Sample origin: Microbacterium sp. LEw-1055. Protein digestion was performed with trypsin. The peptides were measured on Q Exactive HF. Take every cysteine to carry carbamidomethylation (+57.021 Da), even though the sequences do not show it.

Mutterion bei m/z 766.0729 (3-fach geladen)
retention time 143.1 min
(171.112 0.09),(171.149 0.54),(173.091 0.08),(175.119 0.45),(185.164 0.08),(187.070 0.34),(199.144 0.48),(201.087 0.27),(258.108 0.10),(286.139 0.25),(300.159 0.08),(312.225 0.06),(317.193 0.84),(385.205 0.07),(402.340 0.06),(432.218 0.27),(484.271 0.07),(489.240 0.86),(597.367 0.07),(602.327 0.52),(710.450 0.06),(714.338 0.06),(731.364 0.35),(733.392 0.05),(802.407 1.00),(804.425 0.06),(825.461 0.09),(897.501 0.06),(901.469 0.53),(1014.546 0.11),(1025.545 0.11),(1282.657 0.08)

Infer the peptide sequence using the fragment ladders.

The precursor ion (m/z 766.0729, charge 3+) has a neutral mass of 2295.197 Da.

y ladder, read from the C-terminal end, beginning with water plus a proton (19.018):
y1 175.119: +156.101 = R
y3 317.193: +142.074 = maybe A + A
y4 432.218: +115.025 = D
y5 489.240: +57.022 = G
y6 602.327: +113.087 = L/I
y7 731.364: +129.037 = E
y8 802.407: +71.043 = A
y9 901.469: +99.062 = V
y10 1014.546: +113.077 = L/I
Delta mass, final y ion to intact peptide (MH+): 1281.66 = a gap (residues unknown)

Reading from the N-terminal end, the b series starts at a proton (1.007):
b2 199.144: +198.137 = maybe V + V
b3 312.225: +113.081 = L/I
b5 484.271: +172.046 = a gap that fits D + G (order open)
b6 597.367: +113.096 = L/I
b7 710.450: +113.083 = L/I
b8 825.461: +115.011 = D
b10 1025.545: +200.084 = a gap that fits A + E (order open)
b? 1282.657: +257.112 = a gap that fits A + W, or E + Q (order open)

Partial sequence: [gap 198.137]L[gap 172.046]LLD[gap 200.084][gap 257.112]LVAELGD[gap 142.074]R. Read L as L or I.

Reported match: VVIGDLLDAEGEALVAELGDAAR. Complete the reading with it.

Gap 198.137 -> VV (198.137)
Gap 172.046 -> GD (172.048)
Gap 200.084 -> AE (200.080)
Gap 257.112 -> GEA (257.101)
Gap 142.074 -> AA (142.074)
The whole peptide comes to 2295.196 Da, against 2295.197 measured.

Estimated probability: 0.99
Fragment annotation: 171.11: internal IG, 171.15: a2, 173.09: internal AE-CO, 175.12: y1, 187.07: internal DA, 199.14: b2, 201.09: internal AE, 258.11: internal AEG, 286.14: internal IGD, 312.23: b3, 317.19: y3, 385.21: internal VIGD, 432.22: y4, 484.27: b5, 489.24: y5, 597.37: b6, 602.33: y6, 710.45: b7, 714.34: y7-NH3, 731.36: y7, 802.41: y8, 825.46: b8, 901.47: y9, 1014.55: y10, 1025.55: b10, 1282.66: b13